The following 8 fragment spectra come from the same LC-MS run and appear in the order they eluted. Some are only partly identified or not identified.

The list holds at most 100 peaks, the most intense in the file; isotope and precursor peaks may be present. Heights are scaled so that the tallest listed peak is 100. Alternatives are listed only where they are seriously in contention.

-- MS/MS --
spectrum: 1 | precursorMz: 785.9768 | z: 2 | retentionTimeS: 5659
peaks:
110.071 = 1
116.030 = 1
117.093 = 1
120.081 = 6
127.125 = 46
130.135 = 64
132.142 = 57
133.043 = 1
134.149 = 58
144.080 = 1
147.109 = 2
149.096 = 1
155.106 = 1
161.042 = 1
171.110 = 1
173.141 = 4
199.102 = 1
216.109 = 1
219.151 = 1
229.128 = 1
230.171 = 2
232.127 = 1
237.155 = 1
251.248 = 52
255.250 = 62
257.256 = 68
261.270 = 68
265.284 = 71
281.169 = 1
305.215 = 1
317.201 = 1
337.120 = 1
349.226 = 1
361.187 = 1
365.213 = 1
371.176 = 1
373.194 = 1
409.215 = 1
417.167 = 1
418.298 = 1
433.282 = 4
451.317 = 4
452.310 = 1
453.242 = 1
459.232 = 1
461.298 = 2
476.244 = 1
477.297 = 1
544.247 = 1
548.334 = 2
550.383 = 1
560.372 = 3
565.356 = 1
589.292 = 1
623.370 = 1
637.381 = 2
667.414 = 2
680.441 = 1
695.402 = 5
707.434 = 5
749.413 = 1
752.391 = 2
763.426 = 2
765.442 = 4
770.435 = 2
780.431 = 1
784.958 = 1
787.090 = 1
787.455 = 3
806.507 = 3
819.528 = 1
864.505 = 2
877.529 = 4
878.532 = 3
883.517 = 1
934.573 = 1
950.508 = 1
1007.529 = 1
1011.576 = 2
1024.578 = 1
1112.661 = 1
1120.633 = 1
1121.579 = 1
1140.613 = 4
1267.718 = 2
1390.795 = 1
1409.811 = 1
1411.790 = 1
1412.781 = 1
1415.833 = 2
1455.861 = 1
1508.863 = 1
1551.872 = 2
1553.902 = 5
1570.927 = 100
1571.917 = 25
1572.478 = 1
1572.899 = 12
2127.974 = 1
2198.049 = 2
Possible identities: {"(tmtpro)-GVVFVQGEK(tmtpro)": 0.90}
Mods: a TMTpro tag on the N-terminus and a TMTpro tag on K9
Backbone bonds with an ion: 6 of 8
Species: Cricetulus griseus
Fragment assignments:
ion	m/z
y1	451.317
y3	637.381
y4	765.442
y5	864.505
y6	1011.576
b2	461.298
b3	560.372
b4	707.434
b5	806.507
b6	934.573
b8	1120.633
imm F	120.081
intact tag	305.215
reporter ion	127.125
reporter ion	130.135
reporter ion	132.142
reporter ion	134.149

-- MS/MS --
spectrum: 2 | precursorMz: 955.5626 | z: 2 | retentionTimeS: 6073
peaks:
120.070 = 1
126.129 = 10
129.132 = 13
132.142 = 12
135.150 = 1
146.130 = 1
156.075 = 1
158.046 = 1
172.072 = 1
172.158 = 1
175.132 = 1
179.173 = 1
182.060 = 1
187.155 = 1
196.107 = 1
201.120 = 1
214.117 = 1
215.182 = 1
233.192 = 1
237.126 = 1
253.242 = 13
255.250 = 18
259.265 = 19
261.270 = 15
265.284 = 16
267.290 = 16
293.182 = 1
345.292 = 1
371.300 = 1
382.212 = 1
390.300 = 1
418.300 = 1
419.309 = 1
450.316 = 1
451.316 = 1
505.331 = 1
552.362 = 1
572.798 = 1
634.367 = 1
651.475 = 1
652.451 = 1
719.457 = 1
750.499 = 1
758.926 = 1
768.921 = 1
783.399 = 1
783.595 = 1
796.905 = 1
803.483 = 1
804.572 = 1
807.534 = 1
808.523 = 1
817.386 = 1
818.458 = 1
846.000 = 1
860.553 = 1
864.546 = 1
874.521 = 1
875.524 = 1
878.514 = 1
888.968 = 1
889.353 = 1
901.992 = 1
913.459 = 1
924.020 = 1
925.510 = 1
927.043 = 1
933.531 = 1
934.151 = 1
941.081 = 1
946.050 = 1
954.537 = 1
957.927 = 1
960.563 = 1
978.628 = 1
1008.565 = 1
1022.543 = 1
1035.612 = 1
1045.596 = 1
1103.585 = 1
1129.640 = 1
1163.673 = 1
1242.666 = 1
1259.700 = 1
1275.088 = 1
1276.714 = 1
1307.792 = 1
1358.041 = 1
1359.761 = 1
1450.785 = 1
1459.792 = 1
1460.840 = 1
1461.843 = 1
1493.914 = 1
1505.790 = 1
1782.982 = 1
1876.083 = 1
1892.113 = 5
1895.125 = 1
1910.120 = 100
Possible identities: {"(tmtpro)-ISELGAGNGGVVTK(tmtpro)": 0.60, "other": 0.40}
Fragment assignments:
ion	m/z
y1	451.316
y2	552.362
y4	750.499
y5	807.534
y6	864.546
y8	1035.612
y10	1163.673
b1	418.300
b2	505.331
b3	634.367
b9	1103.585
b11	1259.700
b13	1459.792
y7-H2O	960.563
b11-NH3	1242.666
a1	390.300
p	1910.120
reporter ion	126.129
reporter ion	129.132
reporter ion	132.142
reporter ion	135.150

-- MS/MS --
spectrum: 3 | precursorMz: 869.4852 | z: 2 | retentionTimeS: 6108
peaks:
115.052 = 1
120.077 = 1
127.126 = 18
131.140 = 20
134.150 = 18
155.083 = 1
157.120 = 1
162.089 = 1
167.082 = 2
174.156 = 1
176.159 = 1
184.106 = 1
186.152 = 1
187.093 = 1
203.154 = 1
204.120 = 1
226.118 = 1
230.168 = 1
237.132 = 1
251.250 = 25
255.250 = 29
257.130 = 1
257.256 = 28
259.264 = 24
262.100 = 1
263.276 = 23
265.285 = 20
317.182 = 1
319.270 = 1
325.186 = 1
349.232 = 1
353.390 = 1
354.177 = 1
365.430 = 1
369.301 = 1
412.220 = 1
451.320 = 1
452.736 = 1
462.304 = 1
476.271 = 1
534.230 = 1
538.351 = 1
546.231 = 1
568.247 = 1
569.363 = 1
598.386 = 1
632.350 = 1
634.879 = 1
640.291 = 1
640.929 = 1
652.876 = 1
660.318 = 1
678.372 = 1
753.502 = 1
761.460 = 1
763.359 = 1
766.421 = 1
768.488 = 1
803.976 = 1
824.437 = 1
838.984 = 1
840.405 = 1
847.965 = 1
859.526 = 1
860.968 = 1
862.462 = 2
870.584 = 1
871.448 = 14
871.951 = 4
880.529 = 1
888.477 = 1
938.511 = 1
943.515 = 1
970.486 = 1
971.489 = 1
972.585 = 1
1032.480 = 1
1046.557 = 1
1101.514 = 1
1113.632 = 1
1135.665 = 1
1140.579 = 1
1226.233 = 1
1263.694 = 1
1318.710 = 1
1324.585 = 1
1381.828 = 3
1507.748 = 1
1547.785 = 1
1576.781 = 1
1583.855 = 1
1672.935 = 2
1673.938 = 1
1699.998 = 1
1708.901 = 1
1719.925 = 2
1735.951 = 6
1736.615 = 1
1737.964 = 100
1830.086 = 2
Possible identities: {"(tmtpro)-NGTTYEGIFK(tmtpro)": 0.60, "other": 0.40}
Fragment assignments:
ion	m/z
y1	451.320
y2	598.386
y4	768.488
b2	476.271
b4	678.372
b6	970.486
b8	1140.579
p-NH3 2+	860.968
p	1737.964
reporter ion	127.126
reporter ion	131.140
reporter ion	134.150
b6 13C	971.489

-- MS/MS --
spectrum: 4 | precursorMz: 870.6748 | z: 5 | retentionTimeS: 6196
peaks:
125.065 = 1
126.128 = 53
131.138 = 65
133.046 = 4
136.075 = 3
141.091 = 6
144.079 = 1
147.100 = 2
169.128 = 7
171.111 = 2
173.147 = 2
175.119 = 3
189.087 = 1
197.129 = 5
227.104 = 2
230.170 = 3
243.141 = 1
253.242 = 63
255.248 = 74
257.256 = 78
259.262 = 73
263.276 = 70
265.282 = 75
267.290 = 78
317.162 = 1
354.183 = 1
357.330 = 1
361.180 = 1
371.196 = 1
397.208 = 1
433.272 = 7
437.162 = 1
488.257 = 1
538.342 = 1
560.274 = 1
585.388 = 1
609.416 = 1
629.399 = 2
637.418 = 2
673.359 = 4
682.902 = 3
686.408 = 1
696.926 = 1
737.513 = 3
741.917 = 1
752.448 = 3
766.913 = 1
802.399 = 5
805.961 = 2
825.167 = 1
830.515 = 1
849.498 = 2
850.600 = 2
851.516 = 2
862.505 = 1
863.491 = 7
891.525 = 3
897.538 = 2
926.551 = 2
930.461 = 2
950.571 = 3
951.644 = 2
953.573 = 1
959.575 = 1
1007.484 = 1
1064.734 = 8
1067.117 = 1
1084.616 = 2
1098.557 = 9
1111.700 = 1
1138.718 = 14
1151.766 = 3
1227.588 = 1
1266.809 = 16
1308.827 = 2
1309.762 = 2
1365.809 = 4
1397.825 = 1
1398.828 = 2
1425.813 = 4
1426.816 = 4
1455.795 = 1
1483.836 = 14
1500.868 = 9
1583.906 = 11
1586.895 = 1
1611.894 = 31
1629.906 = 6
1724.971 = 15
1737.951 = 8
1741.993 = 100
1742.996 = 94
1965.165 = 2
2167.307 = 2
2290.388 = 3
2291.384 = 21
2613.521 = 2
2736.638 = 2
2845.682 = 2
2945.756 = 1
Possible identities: {"(tmtpro)-ASTAAK(tmtpro)PEPVAVQK(tmtpro)PTVTSVC(cam)SEPAQELAEGQR": 0.90}
Mods: a TMTpro tag on the N-terminus, a TMTpro tag on K6, a TMTpro tag on K14 and carbamidomethylation on C21
Backbone bonds with an ion: 11 of 32
Species: Cricetulus griseus
Fragment assignments:
ion	m/z
y1	175.119
y5	560.274
y6	673.359
y7	802.399
y8	930.461
y10	1098.557
y11	1227.588
b6	1138.718
b8 2+	682.902
b14	2291.384
b16 3+	830.515
b23 3+	1084.616
reporter ion	126.128
reporter ion	131.138

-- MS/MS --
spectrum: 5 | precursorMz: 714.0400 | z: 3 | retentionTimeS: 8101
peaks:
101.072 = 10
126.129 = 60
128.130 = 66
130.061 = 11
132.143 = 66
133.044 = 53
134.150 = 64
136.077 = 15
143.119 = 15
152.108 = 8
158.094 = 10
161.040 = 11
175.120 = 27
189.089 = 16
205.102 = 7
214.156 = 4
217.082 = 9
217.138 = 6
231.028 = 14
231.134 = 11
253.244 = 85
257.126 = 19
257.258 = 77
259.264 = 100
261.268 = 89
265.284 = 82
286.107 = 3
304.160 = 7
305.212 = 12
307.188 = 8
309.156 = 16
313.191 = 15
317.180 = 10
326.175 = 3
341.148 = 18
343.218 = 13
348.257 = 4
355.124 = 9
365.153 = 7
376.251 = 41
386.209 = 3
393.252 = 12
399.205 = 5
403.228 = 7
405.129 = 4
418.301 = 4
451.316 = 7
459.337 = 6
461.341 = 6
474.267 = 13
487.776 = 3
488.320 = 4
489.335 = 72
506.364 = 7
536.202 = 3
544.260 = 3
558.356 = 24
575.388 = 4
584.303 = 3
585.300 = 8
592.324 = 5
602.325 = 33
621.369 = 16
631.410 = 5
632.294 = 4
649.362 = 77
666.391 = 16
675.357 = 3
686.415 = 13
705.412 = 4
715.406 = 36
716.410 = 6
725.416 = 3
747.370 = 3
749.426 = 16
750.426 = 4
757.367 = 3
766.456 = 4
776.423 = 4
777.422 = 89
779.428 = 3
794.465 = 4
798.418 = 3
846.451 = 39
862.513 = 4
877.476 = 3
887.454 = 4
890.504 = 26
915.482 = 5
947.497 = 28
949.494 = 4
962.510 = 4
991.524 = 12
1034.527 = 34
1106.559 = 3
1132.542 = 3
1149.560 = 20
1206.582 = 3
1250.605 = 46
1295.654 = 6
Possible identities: {"(tmtpro)-ALC(cam)QITDSTMLQAVER": 0.99}
Mods: a TMTpro tag on the N-terminus and carbamidomethylation on C3
Backbone bonds with an ion: 14 of 15
Species: Cricetulus griseus
Fragment assignments:
ion	m/z
y1	175.120
y2	304.160
y3	403.228
y4	474.267
y5	602.325
y7	846.451
y8	947.497
y9	1034.527
y10	1149.560
y11	1250.605
b1	376.251
b2	489.335
b3	649.362
b4	777.422
b5	890.504
y1-NH3	158.094
y3-NH3	386.209
y5-NH3	585.300
y10-NH3	1132.542
a1	348.257
a2	461.341
a3	621.369
a4	749.426
a5	862.513
imm Q	101.072
imm C(cam)	133.044
intact tag	305.212
reporter ion	126.129
reporter ion	128.130
reporter ion	132.143
reporter ion	134.150
a4 13C	750.426

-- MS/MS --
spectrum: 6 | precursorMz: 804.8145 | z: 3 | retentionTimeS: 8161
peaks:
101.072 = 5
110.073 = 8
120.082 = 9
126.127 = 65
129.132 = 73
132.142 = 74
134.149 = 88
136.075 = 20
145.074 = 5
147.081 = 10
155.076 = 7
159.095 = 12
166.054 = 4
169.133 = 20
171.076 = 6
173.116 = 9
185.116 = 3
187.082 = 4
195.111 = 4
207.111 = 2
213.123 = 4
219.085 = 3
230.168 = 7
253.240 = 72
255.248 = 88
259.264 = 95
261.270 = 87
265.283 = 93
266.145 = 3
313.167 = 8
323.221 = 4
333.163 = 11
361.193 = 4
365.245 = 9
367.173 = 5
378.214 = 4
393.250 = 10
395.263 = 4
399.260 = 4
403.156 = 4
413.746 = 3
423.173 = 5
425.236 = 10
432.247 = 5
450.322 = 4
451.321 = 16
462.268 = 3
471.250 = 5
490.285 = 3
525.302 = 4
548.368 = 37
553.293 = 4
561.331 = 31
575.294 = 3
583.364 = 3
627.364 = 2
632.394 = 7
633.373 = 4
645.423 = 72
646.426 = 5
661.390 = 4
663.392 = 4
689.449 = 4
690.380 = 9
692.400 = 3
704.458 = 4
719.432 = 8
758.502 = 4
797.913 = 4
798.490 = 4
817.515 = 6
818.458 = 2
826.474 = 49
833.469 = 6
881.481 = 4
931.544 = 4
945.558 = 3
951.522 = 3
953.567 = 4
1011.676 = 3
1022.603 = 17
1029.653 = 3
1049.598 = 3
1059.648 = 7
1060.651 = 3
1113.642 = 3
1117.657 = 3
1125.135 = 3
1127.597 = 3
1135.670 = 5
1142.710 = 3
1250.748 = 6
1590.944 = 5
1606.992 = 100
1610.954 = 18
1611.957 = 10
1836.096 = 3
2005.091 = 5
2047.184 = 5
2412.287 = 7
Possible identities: {"(tmtpro)-QQPPAPVLDAGIYIPPK(tmtpro)": 0.99}
Mods: a TMTpro tag on the N-terminus and a TMTpro tag on K17
Backbone bonds with an ion: 8 of 16
Species: Cricetulus griseus
Fragment assignments:
ion	m/z
y1	451.321
y2	548.368
y3	645.423
y3 2+	323.221
y4	758.502
b2	561.331
b5	826.474
b7	1022.603
b8	1135.670
b8-H2O	1117.657
internal PVLD	425.236
internal PPAPV	462.268
imm Q	101.072
imm Y	136.075
reporter ion	126.127
reporter ion	129.132
reporter ion	132.142
reporter ion	134.149
y3 13C	646.426

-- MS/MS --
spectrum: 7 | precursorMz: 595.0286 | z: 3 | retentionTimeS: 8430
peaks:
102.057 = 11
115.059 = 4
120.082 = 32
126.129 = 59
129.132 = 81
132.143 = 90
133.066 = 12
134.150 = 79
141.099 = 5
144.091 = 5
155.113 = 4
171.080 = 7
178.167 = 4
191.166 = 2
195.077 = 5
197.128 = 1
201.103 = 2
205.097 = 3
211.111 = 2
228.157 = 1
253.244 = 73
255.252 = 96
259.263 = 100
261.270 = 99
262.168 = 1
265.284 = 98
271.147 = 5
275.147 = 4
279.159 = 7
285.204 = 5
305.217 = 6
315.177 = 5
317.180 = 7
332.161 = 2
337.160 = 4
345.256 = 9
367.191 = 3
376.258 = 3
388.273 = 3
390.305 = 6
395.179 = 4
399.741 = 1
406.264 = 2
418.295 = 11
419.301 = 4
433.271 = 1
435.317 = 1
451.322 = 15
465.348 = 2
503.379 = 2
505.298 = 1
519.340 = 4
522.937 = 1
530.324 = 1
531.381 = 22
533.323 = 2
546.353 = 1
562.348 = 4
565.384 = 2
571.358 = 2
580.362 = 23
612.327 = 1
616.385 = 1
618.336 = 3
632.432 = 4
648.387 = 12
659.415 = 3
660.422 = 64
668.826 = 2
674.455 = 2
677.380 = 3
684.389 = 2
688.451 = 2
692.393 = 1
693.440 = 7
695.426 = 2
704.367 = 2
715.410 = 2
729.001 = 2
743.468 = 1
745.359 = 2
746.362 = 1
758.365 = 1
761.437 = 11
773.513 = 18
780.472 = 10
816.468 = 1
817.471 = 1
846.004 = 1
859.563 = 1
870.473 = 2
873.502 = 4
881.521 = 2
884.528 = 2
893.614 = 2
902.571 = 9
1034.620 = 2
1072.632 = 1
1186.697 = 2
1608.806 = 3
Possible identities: {"(tmtpro)-ILELETSLEK(tmtpro)": 0.99}
Mods: a TMTpro tag on the N-terminus and a TMTpro tag on K10
Backbone bonds with an ion: 9 of 9
Fragment assignments:
ion	m/z
y1	451.322
y2	580.362
y3	693.440
y4	780.472
y5	881.521
b1	418.295
b2	531.381
b3	660.422
b4	773.513
y2-H2O	562.348
y8-NH3 2+	618.336
b5-H2O	884.528
b7-H2O	1072.632
a1	390.305
a2	503.379
a3	632.432
reporter ion	126.129
reporter ion	129.132
reporter ion	132.143
reporter ion	134.150
b1 13C	419.301

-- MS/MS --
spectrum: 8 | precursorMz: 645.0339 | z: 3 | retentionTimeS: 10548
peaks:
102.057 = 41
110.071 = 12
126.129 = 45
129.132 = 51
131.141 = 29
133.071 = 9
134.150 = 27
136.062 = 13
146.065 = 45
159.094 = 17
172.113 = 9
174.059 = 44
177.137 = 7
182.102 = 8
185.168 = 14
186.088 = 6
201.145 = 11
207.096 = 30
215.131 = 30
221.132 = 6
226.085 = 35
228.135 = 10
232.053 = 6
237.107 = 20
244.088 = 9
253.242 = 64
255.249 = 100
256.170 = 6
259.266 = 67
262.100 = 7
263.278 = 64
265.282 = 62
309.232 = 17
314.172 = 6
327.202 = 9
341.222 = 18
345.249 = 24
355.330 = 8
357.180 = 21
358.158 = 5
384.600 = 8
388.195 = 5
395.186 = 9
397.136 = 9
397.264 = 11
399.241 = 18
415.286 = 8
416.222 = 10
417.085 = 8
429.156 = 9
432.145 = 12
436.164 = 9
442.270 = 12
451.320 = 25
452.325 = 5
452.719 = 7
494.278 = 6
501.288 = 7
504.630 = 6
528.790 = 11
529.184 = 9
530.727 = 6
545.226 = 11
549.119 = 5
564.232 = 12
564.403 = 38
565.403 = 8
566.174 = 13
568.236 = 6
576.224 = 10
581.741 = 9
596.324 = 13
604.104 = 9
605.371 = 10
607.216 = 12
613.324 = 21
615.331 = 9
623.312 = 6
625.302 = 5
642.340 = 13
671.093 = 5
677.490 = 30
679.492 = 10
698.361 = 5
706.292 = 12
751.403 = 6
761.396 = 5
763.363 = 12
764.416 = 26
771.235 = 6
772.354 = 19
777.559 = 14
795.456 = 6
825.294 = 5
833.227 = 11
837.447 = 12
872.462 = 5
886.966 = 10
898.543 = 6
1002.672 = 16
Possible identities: {"(ac)-MELENIVANTVLLK(tmtpro)": 0.90}
Mods: acetylation on the N-terminus and a TMTpro tag on K14
Backbone bonds with an ion: 6 of 13
Fragment assignments:
ion	m/z
y1	451.320
y2	564.403
y3	677.490
b1	174.059
b4	545.226
b6	772.354
a1	146.065
a3	388.195
reporter ion	126.129
reporter ion	129.132
reporter ion	131.141
reporter ion	134.150
y1 13C	452.325
y2 13C	565.403

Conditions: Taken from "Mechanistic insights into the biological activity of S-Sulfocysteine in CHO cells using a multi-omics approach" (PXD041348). The origin of the sample is Cricetulus griseus. For digestion, trypsin was used. Mass spectrometer used: timsTOF Pro.